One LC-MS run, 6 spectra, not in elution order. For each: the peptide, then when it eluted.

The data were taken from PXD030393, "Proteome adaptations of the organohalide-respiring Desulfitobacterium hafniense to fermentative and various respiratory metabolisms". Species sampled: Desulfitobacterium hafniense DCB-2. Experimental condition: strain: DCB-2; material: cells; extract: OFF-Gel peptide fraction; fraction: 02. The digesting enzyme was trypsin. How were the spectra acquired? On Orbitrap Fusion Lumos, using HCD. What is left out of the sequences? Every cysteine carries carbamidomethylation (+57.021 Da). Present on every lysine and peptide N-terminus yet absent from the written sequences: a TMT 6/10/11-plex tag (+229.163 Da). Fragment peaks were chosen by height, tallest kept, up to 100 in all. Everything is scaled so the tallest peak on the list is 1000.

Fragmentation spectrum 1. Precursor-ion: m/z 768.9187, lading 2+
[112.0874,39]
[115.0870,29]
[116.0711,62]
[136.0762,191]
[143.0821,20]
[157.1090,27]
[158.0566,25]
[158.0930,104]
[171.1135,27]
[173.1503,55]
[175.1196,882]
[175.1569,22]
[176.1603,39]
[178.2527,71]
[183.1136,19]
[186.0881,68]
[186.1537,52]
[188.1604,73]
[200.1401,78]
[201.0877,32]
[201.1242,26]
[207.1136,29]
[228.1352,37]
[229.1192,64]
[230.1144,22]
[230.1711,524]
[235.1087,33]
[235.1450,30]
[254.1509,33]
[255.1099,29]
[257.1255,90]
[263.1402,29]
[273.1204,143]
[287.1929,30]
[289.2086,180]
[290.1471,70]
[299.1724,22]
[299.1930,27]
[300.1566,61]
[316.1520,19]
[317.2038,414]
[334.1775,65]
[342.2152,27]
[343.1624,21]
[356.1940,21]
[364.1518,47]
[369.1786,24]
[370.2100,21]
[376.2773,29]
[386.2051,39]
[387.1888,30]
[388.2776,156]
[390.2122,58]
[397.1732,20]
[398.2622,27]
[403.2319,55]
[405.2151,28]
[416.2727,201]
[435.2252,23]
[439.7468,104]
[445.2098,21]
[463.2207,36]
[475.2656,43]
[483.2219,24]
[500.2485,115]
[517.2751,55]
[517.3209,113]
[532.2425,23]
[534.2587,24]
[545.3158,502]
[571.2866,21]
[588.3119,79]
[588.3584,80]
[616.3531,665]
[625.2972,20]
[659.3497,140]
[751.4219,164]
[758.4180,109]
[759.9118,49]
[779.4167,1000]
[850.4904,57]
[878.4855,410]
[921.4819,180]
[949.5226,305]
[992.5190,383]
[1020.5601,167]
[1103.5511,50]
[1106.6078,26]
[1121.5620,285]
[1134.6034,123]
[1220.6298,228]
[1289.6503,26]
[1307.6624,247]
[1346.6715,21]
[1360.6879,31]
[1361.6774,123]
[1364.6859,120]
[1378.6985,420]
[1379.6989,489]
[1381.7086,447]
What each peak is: 175.12 y1, 290.15 y2, 403.23 y3, 517.28 y4, 588.31 y5, 659.35 y6, 758.42 y7, 921.48 y8, 992.52 y9, 1121.56 y10, 1220.63 y11, 317.20 b1, 416.27 b2, 545.32 b3, 616.35 b4, 779.42 b5, 878.49 b6, 949.52 b7, 1020.56 b8, 1134.60 b9, 157.11 y1-H2O, 158.09 y1-NH3, 273.12 y2-NH3, 386.21 y3-NH3, 500.25 y4-NH3, 571.29 y5-NH3, 1103.55 y10-H2O, 398.26 b2-H2O, 289.21 a1, 388.28 a2, 517.32 a3, 588.36 a4, 751.42 a5, 850.49 a6, 1106.61 a9, 759.91 parent-H2O^2+, 115.09 int. AA-CO, 143.08 int. AA, 171.11 int. VA, 186.09 int. AN, 200.14 int. NI-CO, 201.09 int. EA, 201.12 int. VE-CO, 207.11 int. AY-CO, 228.14 int. NI, 229.12 int. VE, 235.11 int. AY, 235.15 int. YV-CO, 257.13 int. AAN, 263.14 int. YV, 299.17 int. ANI, 300.16 int. VEA, 334.18 int. AYV, 343.16 int. NID, 356.19 int. VAAN, 364.15 int. EAY, 370.21 int. AANI, 405.22 int. AYVA, 463.22 int. VEAY, 112.09 Imm-R-NH3, 136.08 Imm-Y, 230.17 cleaved tag
Possible sequences: {"SVEAYVAANIDR": 0.99}
RT: 86.5 min

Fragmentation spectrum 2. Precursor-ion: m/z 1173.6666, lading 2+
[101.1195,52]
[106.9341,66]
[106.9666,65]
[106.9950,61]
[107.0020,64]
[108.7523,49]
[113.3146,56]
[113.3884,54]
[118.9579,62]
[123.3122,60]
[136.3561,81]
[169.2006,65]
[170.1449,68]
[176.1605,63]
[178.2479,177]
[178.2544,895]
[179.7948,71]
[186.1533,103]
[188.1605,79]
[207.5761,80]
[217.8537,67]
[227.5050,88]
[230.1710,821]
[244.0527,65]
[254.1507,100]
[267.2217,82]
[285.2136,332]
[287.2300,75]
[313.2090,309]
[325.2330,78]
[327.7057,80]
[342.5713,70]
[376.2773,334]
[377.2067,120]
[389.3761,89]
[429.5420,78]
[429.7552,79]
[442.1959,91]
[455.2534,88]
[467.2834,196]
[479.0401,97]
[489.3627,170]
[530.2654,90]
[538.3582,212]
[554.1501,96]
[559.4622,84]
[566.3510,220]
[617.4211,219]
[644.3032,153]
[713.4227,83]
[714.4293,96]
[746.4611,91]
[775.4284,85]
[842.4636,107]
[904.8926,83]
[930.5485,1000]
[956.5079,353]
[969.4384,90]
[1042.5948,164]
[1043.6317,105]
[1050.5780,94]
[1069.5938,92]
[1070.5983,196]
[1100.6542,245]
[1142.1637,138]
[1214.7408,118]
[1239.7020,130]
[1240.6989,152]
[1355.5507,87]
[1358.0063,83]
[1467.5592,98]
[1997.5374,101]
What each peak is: 376.28 y1, 489.36 y2, 617.42 y3, 746.46 y4, 930.55 y6, 1043.63 y7, 1100.65 y8, 377.21 b1, 467.28 b3-CH4SO, 566.35 b4-CH4SO, 713.42 b5-CH4SO, 842.46 b6-CH4SO, 956.51 b7-CH4SO, 1069.59 b8-CH4SO, 1239.70 b10-CH4SO, 254.15 int. PGV, 442.20 int. PSEQ, 530.27 int. PGVFE, 644.30 int. PGVFEN, 230.17 cleaved tag, 1240.70 b10-CH4SO 13C
Possible sequences: {"M(ox)PGVFENILGIPSEQLK": 0.99}
RT: 116.2 min

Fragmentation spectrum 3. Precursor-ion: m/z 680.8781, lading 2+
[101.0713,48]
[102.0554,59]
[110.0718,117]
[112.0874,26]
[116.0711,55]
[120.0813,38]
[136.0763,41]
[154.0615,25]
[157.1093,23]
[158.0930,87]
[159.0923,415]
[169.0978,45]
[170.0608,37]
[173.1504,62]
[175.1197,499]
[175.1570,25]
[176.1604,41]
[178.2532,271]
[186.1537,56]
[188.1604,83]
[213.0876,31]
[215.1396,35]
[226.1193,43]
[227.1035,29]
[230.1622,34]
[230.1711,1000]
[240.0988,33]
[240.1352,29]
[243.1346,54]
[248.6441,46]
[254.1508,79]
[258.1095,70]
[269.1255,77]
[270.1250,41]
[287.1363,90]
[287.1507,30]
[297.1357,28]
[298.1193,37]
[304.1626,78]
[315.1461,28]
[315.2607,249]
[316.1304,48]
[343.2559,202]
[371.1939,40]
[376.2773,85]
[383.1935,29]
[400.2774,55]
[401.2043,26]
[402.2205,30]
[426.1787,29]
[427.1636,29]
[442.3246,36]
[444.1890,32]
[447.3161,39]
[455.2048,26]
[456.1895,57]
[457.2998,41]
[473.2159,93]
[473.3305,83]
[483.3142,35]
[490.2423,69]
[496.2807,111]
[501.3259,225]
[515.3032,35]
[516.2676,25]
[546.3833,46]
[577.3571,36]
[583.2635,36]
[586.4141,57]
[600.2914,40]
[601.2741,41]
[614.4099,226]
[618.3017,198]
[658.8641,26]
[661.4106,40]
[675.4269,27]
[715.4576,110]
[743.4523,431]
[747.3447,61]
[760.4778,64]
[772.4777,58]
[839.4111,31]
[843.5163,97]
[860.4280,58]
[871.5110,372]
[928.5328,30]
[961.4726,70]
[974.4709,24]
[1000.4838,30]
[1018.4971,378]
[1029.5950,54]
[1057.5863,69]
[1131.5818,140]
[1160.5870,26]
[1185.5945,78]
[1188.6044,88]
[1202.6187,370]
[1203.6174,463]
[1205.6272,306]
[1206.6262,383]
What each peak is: 175.12 y1, 304.16 y2, 490.24 y3, 618.30 y4, 747.34 y5, 860.43 y6, 961.47 y7, 1018.50 y8, 343.26 b1, 400.28 b2, 501.33 b3, 614.41 b4, 743.45 b5, 871.51 b6, 1057.59 b7, 157.11 y1-H2O, 158.09 y1-NH3, 287.14 y2-NH3, 473.22 y3-NH3, 600.29 y4-H2O, 601.27 y4-NH3, 1000.48 y8-H2O, 483.31 b3-H2O, 315.26 a1, 473.33 a3, 586.41 a4, 715.46 a5, 843.52 a6, 1029.60 a7, 215.14 int. TL, 240.10 int. EQ-H2O, 243.13 int. LE, 258.11 int. EQ, 287.15 int. QW-CO, 298.12 int. WE-H2O, 315.15 int. QW, 316.13 int. WE, 371.19 int. LEQ, 401.20 int. GTLE, 426.18 int. EQW-H2O, 444.19 int. EQW, 101.07 Imm-Q, 102.06 Imm-E, 112.09 Imm-R-NH3, 159.09 Imm-W, 230.17 cleaved tag
Possible sequences: {"IGTLEQWER": 0.99}
RT: 88.4 min

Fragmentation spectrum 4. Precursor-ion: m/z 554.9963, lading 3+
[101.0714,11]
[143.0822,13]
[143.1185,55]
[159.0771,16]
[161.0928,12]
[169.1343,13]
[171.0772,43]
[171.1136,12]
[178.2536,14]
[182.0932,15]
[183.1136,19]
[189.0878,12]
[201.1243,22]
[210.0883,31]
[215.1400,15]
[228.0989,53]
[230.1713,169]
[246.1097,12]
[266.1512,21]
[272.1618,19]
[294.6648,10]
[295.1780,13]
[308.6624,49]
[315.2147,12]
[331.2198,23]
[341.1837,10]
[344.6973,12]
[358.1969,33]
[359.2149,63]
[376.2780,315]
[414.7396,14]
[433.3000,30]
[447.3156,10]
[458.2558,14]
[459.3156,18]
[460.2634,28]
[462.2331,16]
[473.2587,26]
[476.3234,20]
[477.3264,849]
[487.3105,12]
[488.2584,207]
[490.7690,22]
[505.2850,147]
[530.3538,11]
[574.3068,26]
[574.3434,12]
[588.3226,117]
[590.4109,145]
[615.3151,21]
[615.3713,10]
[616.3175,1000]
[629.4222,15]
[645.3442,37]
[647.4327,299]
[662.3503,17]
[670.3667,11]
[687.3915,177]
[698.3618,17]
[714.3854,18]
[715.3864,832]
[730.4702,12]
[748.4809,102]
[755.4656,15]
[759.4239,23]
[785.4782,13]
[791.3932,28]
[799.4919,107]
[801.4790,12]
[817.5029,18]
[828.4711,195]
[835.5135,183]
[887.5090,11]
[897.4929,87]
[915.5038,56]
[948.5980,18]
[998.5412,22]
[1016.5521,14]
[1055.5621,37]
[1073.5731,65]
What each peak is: 376.28 y1, 477.33 y2, 590.41 y3, 647.43 y4, 748.48 y5, 835.51 y6, 948.60 y7, 359.21 b1, 488.26 b2, 616.32 b3, 715.39 b4, 828.47 b5, 915.50 b6, 1016.55 b7, 1073.57 b8, 459.32 y2-H2O, 629.42 y4-H2O, 315.21 y4-H2O^2+, 730.47 y5-H2O, 817.50 y6-H2O, 698.36 b4-NH3, 897.49 b6-H2O, 998.54 b7-H2O, 1055.56 b8-H2O, 331.22 a1, 460.26 a2, 588.32 a3, 687.39 a4, 887.51 a6, 143.12 int. GI-CO, 159.08 int. TG, 161.09 int. ST-CO, 171.08 int. ST-H2O, 171.11 int. GI, 183.11 int. LS-H2O, 189.09 int. ST, 201.12 int. LS, 215.14 int. IT, 228.10 int. STG-H2O, 246.11 int. STG, 272.16 int. TGI, 101.07 Imm-Q, 230.17 cleaved tag
Possible sequences: {"EEQVLSTGITK": 0.99}
RT: 79.3 min

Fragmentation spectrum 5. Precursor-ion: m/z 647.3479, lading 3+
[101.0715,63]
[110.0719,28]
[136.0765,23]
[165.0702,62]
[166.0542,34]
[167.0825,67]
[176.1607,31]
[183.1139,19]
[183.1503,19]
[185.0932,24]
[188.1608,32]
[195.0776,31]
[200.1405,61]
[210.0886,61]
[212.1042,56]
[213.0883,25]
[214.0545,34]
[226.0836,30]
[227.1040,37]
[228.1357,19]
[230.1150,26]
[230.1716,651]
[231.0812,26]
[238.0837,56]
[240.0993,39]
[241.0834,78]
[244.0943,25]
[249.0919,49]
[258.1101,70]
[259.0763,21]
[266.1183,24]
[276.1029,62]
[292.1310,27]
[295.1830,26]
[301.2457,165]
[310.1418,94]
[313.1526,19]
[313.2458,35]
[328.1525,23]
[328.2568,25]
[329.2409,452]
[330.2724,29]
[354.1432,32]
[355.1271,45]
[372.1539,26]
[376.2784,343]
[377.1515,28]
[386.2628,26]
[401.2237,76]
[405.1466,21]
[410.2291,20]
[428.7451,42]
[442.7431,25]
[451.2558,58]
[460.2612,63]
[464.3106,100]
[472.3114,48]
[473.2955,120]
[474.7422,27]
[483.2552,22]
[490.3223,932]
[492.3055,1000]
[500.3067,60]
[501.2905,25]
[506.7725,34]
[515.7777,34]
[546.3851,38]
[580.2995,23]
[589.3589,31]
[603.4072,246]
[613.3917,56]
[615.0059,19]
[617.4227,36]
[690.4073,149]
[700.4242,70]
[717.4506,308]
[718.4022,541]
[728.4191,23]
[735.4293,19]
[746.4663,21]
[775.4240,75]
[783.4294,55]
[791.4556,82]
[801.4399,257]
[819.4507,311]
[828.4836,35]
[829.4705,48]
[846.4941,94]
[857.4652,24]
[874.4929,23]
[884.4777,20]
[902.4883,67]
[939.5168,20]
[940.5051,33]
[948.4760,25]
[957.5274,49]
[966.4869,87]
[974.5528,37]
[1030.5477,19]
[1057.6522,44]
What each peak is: 376.28 y1, 490.32 y2, 603.41 y3, 717.45 y4, 846.49 y5, 974.55 y6, 329.24 b1, 492.31 b2, 589.36 b3, 718.40 b4, 819.45 b5, 966.49 b6, 472.31 y2-H2O, 473.30 y2-NH3, 700.42 y4-NH3, 828.48 y5-H2O, 829.47 y5-NH3, 957.53 y6-NH3, 801.44 b5-H2O, 902.49 b6-CH4SO, 948.48 b6-H2O, 1030.55 b7-CH4SO, 301.25 a1, 464.31 a2, 690.41 a4, 791.46 a5, 200.14 int. NI-CO, 226.08 int. EN-H2O, 227.10 int. PE, 228.14 int. NI, 230.12 int. QE-CO, 231.08 int. TM(ox)-H2O, 240.10 int. QE-H2O, 244.09 int. EN, 249.09 int. TM(ox), 258.11 int. QE, 276.10 int. M(ox)Q, 310.14 int. PET-H2O, 328.15 int. PET, 354.14 int. QEN-H2O, 372.15 int. QEN, 377.15 int. TM(ox)Q, 405.15 int. M(ox)QE, 101.07 Imm-Q, 136.08 Imm-Y, 230.17 cleaved tag
Possible sequences: {"VYPETM(ox)QENINK": 0.99}
RT: 71.4 min

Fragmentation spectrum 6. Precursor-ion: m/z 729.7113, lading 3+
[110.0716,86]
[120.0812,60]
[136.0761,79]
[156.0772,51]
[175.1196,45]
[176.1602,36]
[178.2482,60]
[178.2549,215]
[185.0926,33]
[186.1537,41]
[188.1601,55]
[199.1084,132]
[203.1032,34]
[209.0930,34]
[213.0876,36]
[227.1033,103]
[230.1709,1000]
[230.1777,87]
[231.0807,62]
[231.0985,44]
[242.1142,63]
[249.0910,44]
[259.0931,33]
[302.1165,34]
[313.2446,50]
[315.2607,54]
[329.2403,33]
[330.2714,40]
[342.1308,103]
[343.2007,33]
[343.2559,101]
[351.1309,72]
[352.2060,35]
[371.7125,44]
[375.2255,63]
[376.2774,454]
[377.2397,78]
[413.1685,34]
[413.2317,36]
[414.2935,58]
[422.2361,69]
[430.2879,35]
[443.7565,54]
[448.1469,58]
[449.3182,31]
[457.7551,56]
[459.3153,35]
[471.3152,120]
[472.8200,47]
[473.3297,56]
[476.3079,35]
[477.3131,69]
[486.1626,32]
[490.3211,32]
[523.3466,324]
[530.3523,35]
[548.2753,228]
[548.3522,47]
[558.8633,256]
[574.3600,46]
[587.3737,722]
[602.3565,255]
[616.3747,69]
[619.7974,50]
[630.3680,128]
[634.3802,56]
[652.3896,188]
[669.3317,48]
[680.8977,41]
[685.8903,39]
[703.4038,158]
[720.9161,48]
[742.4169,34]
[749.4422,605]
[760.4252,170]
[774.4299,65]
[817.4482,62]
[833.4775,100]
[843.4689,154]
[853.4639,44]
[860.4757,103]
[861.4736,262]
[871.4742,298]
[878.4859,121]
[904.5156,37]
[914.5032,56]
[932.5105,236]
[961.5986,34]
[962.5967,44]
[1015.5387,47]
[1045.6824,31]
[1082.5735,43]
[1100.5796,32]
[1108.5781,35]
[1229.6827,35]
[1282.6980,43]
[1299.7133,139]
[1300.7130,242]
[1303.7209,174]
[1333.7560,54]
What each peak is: 376.28 y1, 523.35 y2, 652.39 y3, 749.44 y4, 375.23 y4^2+, 878.49 y5, 1108.58 y7, 343.26 b1, 414.29 b2, 471.32 b3, 602.36 b4, 703.40 b5, 760.43 b6, 861.47 b7, 932.51 b8, 634.38 y3-H2O, 860.48 y5-H2O, 619.80 y8-NH3^2+, 742.42 b6-H2O, 843.47 b7-H2O, 914.50 b8-H2O, 315.26 a1, 574.36 a4, 833.48 a7, 904.52 a8, 120.08 Imm-F, 230.17 cleaved tag
Possible sequences: {"LAGMTGTAM(ox)TEEPEFK": 0.99}
RT: 89.0 min